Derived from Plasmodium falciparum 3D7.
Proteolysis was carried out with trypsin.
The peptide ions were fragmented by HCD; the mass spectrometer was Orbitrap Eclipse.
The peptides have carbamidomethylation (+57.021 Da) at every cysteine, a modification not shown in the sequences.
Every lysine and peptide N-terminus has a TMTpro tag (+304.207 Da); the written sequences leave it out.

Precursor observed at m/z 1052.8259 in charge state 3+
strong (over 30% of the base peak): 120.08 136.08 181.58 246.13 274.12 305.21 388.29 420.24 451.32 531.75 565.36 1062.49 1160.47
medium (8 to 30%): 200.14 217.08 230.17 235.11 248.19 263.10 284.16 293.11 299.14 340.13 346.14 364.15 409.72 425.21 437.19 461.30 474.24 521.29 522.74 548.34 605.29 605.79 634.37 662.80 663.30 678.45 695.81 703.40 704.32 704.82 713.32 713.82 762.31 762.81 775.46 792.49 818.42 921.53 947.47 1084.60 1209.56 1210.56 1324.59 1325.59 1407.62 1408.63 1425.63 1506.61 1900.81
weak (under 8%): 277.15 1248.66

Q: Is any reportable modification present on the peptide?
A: Yes, the peptide is modified: phosphorylation on S4.

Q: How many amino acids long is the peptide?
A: The peptide is 20 residues long.

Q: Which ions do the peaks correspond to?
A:
- y1, 451.32
- y2, 565.36
- y3, 678.45
- y4, 792.49
- y5, 921.53
- y6, 1084.60
- b1, 420.24
- b2, 521.29
- b3, 634.37
- b7, 1160.47
- y2-NH3, 548.34
- y4-NH3, 775.46
- b4-H3PO4, 703.40
- b5-H3PO4, 818.42
- b6-H3PO4, 947.47
- b7-H3PO4, 1062.49
- b8-H3PO4, 1209.56
- b9-H3PO4, 1324.59
- b10-H3PO4, 1425.63
- internal DT, 217.08
- internal DF-CO, 235.11
- internal IC-CO, 246.13
- internal DF, 263.10
- internal IC, 274.12
- internal LY, 277.15
- internal YE, 293.11
- internal FDT-H2O, 346.14
- internal FDT, 364.15
- internal CLY, 437.19
- imm(F), 120.08
- imm(Y), 136.08
- whole tag, 305.21
- b8-H3PO4 iso1, 1210.56
- b9-H3PO4 iso1, 1325.59

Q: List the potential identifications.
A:
* DTLS(+79.97)DEDFDTICLYYENLNK (almost certain, 99%)

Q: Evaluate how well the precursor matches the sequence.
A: +0.5 ppm, based on a calculated m/z of 1052.8254.

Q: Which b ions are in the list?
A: b1, b2, b3 and b7.